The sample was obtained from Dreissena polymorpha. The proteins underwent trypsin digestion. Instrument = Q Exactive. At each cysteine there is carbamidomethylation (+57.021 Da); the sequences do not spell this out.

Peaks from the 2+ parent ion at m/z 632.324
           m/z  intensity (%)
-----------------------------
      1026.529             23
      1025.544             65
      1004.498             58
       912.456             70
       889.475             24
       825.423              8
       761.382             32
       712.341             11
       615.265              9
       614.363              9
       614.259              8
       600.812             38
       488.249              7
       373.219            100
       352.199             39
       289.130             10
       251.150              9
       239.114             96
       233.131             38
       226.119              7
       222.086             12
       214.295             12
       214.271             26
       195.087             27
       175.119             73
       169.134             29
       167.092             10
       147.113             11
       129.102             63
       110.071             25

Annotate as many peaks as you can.
175.12 y1, 373.22 y3, 488.25 y4, 712.34 y6, 825.42 y7, 912.46 y8, 1025.54 y9, 239.11 b2, 352.20 b3, 251.15 int. HL, 110.07 immonium H

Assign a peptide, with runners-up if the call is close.
THLSLSHDPTR, probability 99%